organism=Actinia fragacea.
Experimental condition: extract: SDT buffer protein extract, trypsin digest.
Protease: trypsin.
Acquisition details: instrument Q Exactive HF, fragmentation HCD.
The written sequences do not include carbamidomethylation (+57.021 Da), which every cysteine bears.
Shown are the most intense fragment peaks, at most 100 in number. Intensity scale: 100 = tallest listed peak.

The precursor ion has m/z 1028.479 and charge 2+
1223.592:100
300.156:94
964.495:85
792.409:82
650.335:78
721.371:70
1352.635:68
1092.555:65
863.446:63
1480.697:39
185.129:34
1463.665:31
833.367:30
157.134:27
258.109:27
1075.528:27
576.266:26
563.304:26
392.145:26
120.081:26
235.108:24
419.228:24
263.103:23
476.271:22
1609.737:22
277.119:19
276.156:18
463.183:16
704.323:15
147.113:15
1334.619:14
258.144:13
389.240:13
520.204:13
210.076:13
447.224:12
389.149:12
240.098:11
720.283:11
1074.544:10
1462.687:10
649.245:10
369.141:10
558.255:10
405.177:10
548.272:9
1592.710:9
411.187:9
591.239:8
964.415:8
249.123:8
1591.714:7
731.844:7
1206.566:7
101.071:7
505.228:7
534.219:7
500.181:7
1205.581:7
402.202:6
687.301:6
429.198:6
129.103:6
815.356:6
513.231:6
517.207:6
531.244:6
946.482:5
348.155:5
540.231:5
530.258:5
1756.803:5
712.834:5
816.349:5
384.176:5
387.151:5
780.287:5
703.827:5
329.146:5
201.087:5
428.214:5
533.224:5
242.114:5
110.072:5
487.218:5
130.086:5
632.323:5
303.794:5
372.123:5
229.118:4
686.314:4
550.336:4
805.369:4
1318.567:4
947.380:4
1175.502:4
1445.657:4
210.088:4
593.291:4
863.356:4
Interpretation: ALDFEQEMQTAAASSSLEK (confident, 99%)
Formula: C86H138N22O34S; Theoretical neutral mass: 2054.9467 Da; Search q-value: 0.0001; Cleavage: one end was not made by the enzyme; Stretches of unproven order: A1-L2
Peak labels: 1223.592 = y12, 300.156 = b3, 964.495 = y10, 792.409 = y8, 650.335 = y6, 721.371 = y7, 1352.635 = y13, 1092.555 = y11, 863.446 = y9, 1480.697 = y14, 185.129 = b2, 1463.665 = y14-NH3, 833.367 = b7, 157.134 = a2, 258.109 = internal-EQ, 1075.528 = y11-NH3, 576.266 = b5, 563.304 = y5, 392.145 = internal-DFE, 120.081 = F immonium, 235.108 = internal-DF-CO, 419.228 = a4, 263.103 = internal-DF, 476.271 = y4, 1609.737 = y15, 277.119 = internal-FE, 276.156 = y2, 704.323 = b6, 147.113 = y1, 1334.619 = y13-H2O, 258.144 = y2-H2O, 389.240 = y3, 520.204 = internal-DFEQ, 447.224 = b4, 389.149 = internal-QEM, 240.098 = internal-EQ-H2O, 1074.544 = y11-H2O, 1462.687 = y14-H2O, 369.141 = internal-EQE-H2O, 558.255 = b5-H2O, 405.177 = internal-FEQ, 548.272 = a5, 1592.710 = y15-NH3, 964.415 = b8, 249.123 = internal-FE-CO, 1591.714 = y15-H2O, 731.844 = y14-H2O^2, 1206.566 = y12-NH3, 101.071 = Q immonium, 505.228 = internal-LDFE, 534.219 = internal-FEQE, 1205.581 = y12-H2O, 687.301 = b6-NH3, 129.103 = y1-H2O, 815.356 = b7-H2O, 517.207 = internal-QEMQ, 946.482 = y10-H2O, 1756.803 = y16, 387.151 = internal-EQE, 130.086 = y1-NH3, 632.323 = y6-H2O, 229.118 = internal-LD, 686.314 = b6-H2O, 805.369 = y15^2, 1318.567 = b12-NH3, 947.380 = b8-NH3, 1175.502 = b10-H2O